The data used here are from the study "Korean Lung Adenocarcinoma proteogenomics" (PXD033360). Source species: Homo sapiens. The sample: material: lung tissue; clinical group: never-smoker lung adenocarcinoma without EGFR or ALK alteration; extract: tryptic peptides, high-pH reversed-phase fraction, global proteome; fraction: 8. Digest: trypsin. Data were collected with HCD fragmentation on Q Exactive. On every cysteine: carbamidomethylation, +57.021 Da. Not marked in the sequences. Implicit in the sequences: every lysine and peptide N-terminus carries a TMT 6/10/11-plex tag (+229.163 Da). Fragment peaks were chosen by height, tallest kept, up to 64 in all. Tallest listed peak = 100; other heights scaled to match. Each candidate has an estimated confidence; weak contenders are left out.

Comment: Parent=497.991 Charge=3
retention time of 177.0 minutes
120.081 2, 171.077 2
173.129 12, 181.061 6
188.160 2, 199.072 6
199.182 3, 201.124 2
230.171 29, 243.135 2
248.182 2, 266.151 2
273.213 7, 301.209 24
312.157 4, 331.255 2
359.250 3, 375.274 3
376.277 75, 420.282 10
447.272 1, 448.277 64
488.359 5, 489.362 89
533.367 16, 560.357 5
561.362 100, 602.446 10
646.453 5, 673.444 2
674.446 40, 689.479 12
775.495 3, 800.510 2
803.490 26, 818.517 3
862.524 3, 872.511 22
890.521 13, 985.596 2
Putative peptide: AFLLESLLK - firm
Chemical formula: C66[13C]8H124N12[15N]2O17 | Bond coverage: 8 of 8 | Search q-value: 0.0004 | Protein match: Chromosome alignment-maintaining phosphoprotein 1 (CHAMP1, Q96JM3) | Residues: 746-754 | Organism: Homo sapiens | Order not fixed by the main ion series: none
Annotated peaks: imm F = 120.08, internal SL-CO = 173.13, internal SL = 201.12, cleaved tag = 230.17, internal LE = 243.14, a1 = 273.21, b1 = 301.21, y1-NH3 = 359.25, y1 = 376.28, a2 = 420.28, b2 = 448.28, y2 = 489.36, a3 = 533.37, b3 = 561.36, y3 = 602.45, a4 = 646.45, b4 = 674.45, y4 = 689.48, a5 = 775.50, y5-H2O = 800.51, b5 = 803.49, y5 = 818.52, a6 = 862.52, b6-H2O = 872.51, b6 = 890.52, b7-H2O = 985.60